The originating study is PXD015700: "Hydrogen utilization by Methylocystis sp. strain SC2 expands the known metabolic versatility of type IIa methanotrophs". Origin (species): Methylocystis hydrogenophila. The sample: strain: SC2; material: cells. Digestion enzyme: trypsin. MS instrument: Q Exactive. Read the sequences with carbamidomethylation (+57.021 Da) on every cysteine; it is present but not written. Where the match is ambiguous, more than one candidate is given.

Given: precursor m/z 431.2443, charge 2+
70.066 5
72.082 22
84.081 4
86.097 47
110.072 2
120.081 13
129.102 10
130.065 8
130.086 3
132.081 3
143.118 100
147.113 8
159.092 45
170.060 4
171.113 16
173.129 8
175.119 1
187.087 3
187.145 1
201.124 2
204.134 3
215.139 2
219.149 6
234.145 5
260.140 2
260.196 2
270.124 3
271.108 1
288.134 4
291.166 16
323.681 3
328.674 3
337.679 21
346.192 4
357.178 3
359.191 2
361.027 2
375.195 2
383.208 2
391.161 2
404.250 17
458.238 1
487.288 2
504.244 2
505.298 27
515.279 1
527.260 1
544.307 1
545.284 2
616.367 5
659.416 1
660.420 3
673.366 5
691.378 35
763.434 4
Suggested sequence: GLWTLGSK (prob. 99%)
PTMs: none; Molecular formula: C40H64N10O11; Matched intensity: 76%; Bonds covered: 6 of 7; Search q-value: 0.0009; Order not fixed by the main ion series: G1-L2
Peak identities: 84.081 Imm-K-NH3; 86.097 Imm-L/I; 129.102 y1-H2O; 130.086 y1-NH3; 143.118 a2; 147.113 y1; 159.092 Imm-W; 171.113 b2; 187.145 TL-CO internal; 215.139 TL internal; 234.145 y2; 260.140 WT-CO internal; 270.124 WT-H2O internal; 288.134 WT internal; 291.166 y3; 337.679 y6-NH3^2+; 346.192 y6^2+; 359.191 TLGS internal; 404.250 y4; 458.238 b4; 487.288 y5-H2O; 505.298 y5; 673.366 y6-H2O; 691.378 y6